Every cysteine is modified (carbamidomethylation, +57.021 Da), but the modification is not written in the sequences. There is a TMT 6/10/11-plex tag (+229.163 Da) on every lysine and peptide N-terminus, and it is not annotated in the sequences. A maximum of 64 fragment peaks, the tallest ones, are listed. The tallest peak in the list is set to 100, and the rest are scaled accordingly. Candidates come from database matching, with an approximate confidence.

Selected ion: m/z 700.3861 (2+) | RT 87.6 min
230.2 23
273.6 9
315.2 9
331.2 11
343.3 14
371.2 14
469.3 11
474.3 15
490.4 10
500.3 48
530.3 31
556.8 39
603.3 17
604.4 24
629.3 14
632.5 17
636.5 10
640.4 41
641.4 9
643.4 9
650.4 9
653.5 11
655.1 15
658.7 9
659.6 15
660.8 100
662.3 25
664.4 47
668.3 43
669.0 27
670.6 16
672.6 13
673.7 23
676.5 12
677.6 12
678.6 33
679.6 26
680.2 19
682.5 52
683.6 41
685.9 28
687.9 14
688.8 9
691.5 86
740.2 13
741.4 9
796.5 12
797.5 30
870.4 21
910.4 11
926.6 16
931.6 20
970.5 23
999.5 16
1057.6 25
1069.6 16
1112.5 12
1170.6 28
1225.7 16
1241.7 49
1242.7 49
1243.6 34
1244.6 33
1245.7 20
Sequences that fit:
1) LMEGSYNK (confidence 0.99)
Mods: only the fixed ones; Calculated monoisotopic mass: 1398.7583 Da; Intensity explained: 17%; Bond coverage: 6 of 7; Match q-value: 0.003; Protein: 26S proteasome non-ATPase regulatory subunit 8 (Psmd8, Q9CX56); Taxon: Mus musculus; Precursor neutral mass: 1398.758 Da; Specificity: one end was not made by the enzyme; Residues whose order the peaks leave open: N7-K8
Ion assignments:
315.2 a1
343.3 b1
474.3 b2
490.4 y2
603.3 b3
636.5 y3-NH3
653.5 y3
691.5 precursor-H2O++
740.2 y4
797.5 y5
910.4 b6
926.6 y6
1057.6 y7

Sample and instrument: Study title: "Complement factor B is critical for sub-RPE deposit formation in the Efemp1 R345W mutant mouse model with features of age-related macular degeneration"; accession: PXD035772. The sample was sourced from Mus musculus. Digest: trypsin. Precursors were fragmented using CID; instrument: Orbitrap Fusion Lumos. Fragments were measured at unit resolution, so match them within 0.5 m/z.